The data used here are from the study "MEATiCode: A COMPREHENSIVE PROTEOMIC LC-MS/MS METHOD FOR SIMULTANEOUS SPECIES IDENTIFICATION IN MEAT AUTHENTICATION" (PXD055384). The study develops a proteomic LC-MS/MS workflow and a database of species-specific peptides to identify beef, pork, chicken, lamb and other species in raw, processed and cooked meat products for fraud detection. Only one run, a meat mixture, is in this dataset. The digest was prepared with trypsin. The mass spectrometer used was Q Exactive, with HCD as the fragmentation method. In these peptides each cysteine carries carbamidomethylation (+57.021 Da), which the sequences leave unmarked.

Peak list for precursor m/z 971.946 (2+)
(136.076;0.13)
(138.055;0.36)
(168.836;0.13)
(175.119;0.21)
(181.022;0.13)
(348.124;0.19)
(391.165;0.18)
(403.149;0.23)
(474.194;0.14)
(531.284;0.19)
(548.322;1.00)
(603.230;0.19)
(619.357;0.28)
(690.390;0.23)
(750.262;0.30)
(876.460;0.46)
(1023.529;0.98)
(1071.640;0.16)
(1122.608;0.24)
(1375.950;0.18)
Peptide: [+42.0106]-ASSDAEM[+15.9949]AVFGEAAPYLR, firm
Modified residues: acetylation on the N-terminus and oxidation on M7
Elemental formula: C84H127N21O30S
Matched intensity: 75%
Cleavages seen: 10 of 17
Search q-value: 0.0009
Precursor neutral mass: 1941.877 Da
Assignments: imm Y (136.076) | y1+ (175.119) | int. AEM[+15.9949] (348.124) | b4+ (403.149) | y4+ (548.322) | b6+ (603.230) | y5+ (619.357) | y6+ (690.390) | b7+ (750.262) | y8+ (876.460) | y9+ (1023.529) | y10+ (1122.608)